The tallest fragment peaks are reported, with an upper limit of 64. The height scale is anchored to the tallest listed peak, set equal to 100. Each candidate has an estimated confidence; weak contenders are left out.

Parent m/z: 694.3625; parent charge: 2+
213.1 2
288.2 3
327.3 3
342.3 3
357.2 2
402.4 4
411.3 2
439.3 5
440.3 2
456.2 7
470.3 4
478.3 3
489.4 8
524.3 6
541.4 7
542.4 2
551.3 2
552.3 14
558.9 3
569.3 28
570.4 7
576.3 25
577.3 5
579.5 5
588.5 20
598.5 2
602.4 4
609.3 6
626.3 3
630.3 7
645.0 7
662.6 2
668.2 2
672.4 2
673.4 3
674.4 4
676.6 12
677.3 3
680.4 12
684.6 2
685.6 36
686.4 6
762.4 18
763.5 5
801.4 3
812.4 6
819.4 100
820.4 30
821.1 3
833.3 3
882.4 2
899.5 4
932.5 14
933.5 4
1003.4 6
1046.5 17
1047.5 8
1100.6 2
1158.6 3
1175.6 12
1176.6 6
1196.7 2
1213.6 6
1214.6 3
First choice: VLENLGADSSNIR - secure, 99%
PTMs: none
Calculated mass: 1386.7103 Da
Share of listed intensity explained: 82%
Bond coverage: 9 of 12
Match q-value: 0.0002
Measured neutral mass: 1386.710 Da
Order taken from the database: V1-L2, A7-D8, S10-N11
Annotation: 213.1 = b2 | 288.2 = y2 | 342.3 = b3 | 439.3 = b4-17 | 456.2 = b4 | 489.4 = y4 | 541.4 = a5 | 551.3 = b5-18 | 552.3 = b5-17 | 569.3 = b5 | 570.4 = b5 isotope | 576.3 = y5 | 577.3 = y5 isotope | 588.5 = y11^2+ | 609.3 = b6-17 | 626.3 = b6 | 673.4 = y6-18 | 674.4 = y6-17 | 680.4 = b7-17 | 685.6 = precursor-18^2+ | 762.4 = y7 | 763.5 = y7 isotope | 801.4 = y8-18 | 812.4 = b8 | 819.4 = y8 | 820.4 = y8 isotope | 882.4 = b9-17 | 899.5 = b9 | 932.5 = y9 | 933.5 = y9 isotope | 1046.5 = y10 | 1047.5 = y10 isotope | 1100.6 = b11 | 1158.6 = y11-17 | 1175.6 = y11 | 1176.6 = y11 isotope | 1196.7 = b12-17 | 1213.6 = b12 | 1214.6 = b12 isotope

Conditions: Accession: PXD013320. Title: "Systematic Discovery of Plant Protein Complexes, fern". The sample originates from Ceratopteris richardii. Experimental condition: run type: fraction series; material: frond extract; extract: native extract, size exclusion chromatography. The digestion used trypsin. Tandem mass spectra were obtained on Orbitrap Fusion. MS2 resolution: low (0.5 m/z tolerance).